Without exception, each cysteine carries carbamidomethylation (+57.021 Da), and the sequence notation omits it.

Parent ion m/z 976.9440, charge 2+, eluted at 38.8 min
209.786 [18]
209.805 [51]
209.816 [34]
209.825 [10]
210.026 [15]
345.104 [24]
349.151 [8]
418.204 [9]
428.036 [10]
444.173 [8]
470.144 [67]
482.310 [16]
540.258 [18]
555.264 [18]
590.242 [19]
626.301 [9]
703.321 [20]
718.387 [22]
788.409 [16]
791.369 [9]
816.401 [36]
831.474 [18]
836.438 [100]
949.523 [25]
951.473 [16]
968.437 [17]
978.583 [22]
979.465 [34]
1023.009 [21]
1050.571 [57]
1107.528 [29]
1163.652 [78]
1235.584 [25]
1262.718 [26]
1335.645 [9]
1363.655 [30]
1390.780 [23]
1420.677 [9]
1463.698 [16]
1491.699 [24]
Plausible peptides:
* GRYYYLYQQQGAGGDDV: very strong, 99%
Molecular formula: C87H121N23O29 | Monoisotopic mass: 1951.8701 Da | Backbone bonds with an ion: 9 of 16 | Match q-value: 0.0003 | Protein: HlyB family (hlyB, P74176) | Location: 995-1011 | Species: Synechocystis sp. | Measured neutral mass: 1951.873 Da | Residues the ladder does not order: G1-Y4, G13-V17
Marked peaks:
m/z 590.242: y7
m/z 540.258: b4
m/z 703.321: b5
m/z 816.401: b6
m/z 979.465: b7
m/z 1107.528: b8
m/z 1235.584: b9
m/z 1363.655: b10
m/z 1420.677: b11
m/z 1491.699: b12
m/z 444.173: y5-H2O
m/z 788.409: a6
m/z 951.473: a7
m/z 1335.645: a10
m/z 968.437: precursor-NH3 2+
m/z 345.104: int GGDD

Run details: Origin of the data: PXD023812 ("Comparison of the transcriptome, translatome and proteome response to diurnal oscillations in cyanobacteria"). Derived from Synechocystis sp. PCC 6803 substr. GT-I. Sample conditions: strain: PCC 6803 substrain GT-I; material: cells; medium: BG-11; setting: turbidostat photobioreactor, artificial day-night light regime, 7% CO2. The sample was digested using trypsin. Peptides were fragmented with HCD and the spectra were recorded on Q Exactive HF.